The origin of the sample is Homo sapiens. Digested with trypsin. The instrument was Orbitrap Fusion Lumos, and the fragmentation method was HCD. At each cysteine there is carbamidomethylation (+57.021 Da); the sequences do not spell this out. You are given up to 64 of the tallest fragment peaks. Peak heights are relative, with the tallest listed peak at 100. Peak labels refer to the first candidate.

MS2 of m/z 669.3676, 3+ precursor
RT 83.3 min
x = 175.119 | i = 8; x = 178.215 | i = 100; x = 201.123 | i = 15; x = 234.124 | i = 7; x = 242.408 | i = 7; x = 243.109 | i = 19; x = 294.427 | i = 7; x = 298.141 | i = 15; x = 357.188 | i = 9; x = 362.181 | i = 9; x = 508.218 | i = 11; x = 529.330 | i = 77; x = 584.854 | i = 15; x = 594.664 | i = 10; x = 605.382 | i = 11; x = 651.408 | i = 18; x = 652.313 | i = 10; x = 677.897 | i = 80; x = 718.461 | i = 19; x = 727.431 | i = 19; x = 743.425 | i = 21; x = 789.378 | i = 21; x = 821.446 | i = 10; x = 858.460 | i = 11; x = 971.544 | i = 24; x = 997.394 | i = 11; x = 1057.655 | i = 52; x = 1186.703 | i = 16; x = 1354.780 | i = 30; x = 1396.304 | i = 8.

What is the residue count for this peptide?
It contains 17 residues.

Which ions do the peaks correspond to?
y11(2+) at 677.897; y8(2+) at 529.330; y8 at 1057.655; y11 at 1354.780; y12(2+) at 727.431; b3 at 243.109; y6 at 718.461; y9 at 1186.703; y9-18(2+) at 584.854; int. PAE at 298.141; y5 at 605.382; b6 at 652.313; y1 at 175.119

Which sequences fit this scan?
AGNFYVPAEPK(gg)LAFVIR
Match confidence: high
Other possibilities: none